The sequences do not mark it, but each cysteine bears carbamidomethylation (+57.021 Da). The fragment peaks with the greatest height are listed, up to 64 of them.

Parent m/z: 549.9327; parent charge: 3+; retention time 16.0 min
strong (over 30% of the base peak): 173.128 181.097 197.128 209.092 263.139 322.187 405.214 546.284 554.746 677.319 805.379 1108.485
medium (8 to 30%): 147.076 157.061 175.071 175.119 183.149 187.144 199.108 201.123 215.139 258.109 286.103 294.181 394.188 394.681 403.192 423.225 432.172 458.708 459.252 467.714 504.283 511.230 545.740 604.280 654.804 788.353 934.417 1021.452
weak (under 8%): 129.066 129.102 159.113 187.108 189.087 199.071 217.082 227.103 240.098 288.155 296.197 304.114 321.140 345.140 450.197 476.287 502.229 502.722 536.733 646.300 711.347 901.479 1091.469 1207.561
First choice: EPITVSSEQMSHFR [99%]
Mods: none; Monoisotopic mass: 1646.7723 Da; Precursor error: +2.4 ppm; Explained intensity: 79%; Observed mass: 1646.776 Da
Matched peaks:
175.119: y1
322.187: y2
546.284: y4
677.319: y5
805.379: y6
403.192: y6++
934.417: y7
467.714: y7++
1021.452: y8
511.230: y8++
1108.485: y9
554.746: y9++
1207.561: y10
604.280: y10++
654.804: y11++
711.347: y12++
227.103: b2
788.353: y6-NH3
394.188: y6-H2O++
394.681: y6-NH3++
458.708: y7-H2O++
502.229: y8-H2O++
545.740: y9-H2O++
209.092: b2-H2O
423.225: b4-H2O
199.108: a2
147.076: int. SS-CO
157.061: int. SS-H2O
159.113: int. VS-CO
173.128: int. TV-CO
175.071: int. SS
187.108: int. VS
187.144: int. IT-CO
189.087: int. SE-CO
197.128: int. IT-H2O
199.071: int. SE-H2O
201.123: int. TV
215.139: int. IT
217.082: int. SE
240.098: int. EQ-H2O
258.109: int. EQ
286.103: int. SSE-H2O
288.155: int. TVS
304.114: int. SSE
345.140: int. SEQ
432.172: int. SSEQ

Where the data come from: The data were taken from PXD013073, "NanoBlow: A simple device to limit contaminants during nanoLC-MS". The sample was prepared from Mus musculus. Digest: trypsin. How were the spectra acquired? On Q Exactive, using HCD.